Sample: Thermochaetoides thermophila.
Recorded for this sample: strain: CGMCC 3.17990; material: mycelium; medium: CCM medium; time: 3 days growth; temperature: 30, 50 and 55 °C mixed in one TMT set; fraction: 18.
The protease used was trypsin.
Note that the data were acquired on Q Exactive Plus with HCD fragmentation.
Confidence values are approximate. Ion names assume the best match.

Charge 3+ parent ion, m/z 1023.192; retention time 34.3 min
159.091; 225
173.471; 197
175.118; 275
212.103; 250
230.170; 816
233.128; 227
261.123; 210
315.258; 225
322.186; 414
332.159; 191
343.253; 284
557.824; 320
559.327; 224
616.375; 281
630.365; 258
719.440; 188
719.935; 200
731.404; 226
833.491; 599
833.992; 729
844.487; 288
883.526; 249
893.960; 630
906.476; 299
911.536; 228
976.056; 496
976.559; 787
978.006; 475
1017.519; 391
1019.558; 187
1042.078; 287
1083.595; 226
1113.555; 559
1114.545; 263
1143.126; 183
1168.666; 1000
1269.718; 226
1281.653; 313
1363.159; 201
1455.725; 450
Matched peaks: y1 175.118, whole tag 230.170, a1 315.258, y2 322.186, b1 343.253, b3 559.327, b4 630.365, y13++ 893.960, b6 906.476, b13++ 978.006, parent-NH3+++ 1017.519, b7 1019.558, y9 1113.555, b9 1281.653, y21++ 1363.159
Best candidate: [+229.1629]-ISEAFELFDSNK[+229.1629]DGLLSYEEFR (prob. 90%)
Formula: C134[13C]8H213N29[15N]2O44
Monoisotopic mass: 3066.5592 Da
Bonds covered: 9 of 21
Protein: Calmodulin (CTHT_0043240, G0SAR7)
Residues: 28-49
Protein's organism: Chaetomium thermophilum
Stretches of unproven order: S2-E3, F5-E6, F8-D9, S10-D13, G14-E20